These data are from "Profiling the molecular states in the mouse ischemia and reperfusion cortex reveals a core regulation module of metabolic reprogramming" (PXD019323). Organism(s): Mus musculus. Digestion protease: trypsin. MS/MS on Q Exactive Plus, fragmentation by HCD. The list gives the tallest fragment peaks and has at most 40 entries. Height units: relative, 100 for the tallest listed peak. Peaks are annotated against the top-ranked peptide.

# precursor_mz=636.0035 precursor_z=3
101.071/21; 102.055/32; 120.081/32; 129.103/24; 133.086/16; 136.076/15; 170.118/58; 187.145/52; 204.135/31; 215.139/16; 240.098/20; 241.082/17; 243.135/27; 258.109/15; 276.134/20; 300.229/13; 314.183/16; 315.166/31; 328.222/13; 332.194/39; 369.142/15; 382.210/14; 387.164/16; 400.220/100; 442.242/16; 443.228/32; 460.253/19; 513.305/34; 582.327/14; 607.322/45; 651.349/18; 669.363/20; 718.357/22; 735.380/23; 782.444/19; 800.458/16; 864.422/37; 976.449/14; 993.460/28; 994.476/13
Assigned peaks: 400.220 is b(3) | 607.322 is y(5) | 332.194 is y(3) | 864.422 is y(7) | 513.305 is b(4) | 120.081 is immonium F | 443.228 is y(4)-NH3 | 102.055 is immonium E | 204.135 is y(2) | 315.166 is y(3)-NH3 | 993.460 is y(8) | 243.135 is internal-LE | 129.103 is y(1)-H2O | 735.380 is y(6) | 718.357 is y(6)-NH3 | 101.071 is immonium Q | 669.363 is b(6)-H2O | 240.098 is internal-EQ-H2O | 276.134 is internal-QF | 782.444 is b(7)-H2O | 460.253 is y(4) | 314.183 is y(3)-H2O | 800.458 is b(7) | 442.242 is y(4)-H2O | 215.139 is internal-LE-CO | 258.109 is internal-EQ | 382.210 is b(3)-H2O | 582.327 is b(5)-H2O | 976.449 is y(8)-NH3 | 328.222 is internal-K(hib)I | 300.229 is internal-K(hib)I-CO
Best hit: NAK(hib)ISSLLEEQFQQGK - good
Chemical formula: C83H136N22O29
Error: +2.3 ppm
Share of listed intensity explained: 78%
From protein: Small ribosomal subunit protein eS8 (Rps8, P62242)
Protein positions: 155-170